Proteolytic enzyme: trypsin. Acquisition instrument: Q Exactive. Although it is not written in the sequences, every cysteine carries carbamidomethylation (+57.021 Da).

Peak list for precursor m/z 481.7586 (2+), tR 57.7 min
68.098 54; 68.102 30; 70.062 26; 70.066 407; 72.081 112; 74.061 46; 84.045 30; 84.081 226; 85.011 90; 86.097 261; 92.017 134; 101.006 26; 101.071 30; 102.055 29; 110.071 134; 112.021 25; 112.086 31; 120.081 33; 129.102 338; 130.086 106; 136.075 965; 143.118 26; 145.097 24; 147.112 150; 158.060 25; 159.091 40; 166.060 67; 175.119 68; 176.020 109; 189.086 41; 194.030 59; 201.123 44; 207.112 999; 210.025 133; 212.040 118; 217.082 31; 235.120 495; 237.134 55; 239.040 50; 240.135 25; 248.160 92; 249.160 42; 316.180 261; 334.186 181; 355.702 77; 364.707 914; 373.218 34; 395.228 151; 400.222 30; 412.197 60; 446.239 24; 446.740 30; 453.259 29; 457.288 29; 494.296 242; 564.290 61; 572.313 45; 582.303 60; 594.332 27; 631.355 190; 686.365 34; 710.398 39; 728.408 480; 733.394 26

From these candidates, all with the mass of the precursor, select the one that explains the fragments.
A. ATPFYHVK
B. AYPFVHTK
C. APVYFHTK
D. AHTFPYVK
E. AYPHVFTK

Best fit: E
b and y ions that find a matching peak: 2 for A, 7 for B, 3 for C, 2 for D and 9 for E.

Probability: 99%
Annotation:
| m/z | ion |
|---|---|
| 207.112 | a2 |
| 136.075 | imm Y |
| 364.707 | y6(2+) |
| 235.120 | int PH |
| 728.408 | y6 |
| 70.066 | imm P |
| 129.102 | y1-H2O |
| 316.180 | y5(2+) |
| 494.296 | y4 |
| 84.081 | imm K-NH3 |
| 631.355 | y5 |
| 334.186 | int PHV |
| 395.228 | y3 |
| 147.112 | y1 |
| 110.071 | imm H |
| 72.081 | imm V |
| 130.086 | y1-NH3 |
| 248.160 | y2 |
| 355.702 | y6-H2O(2+) |
| 582.303 | int PHVFT |
| 237.134 | int HV |
| 74.061 | imm T |
| 710.398 | y6-H2O |
| 120.081 | imm F |
| 446.239 | y7(2+) |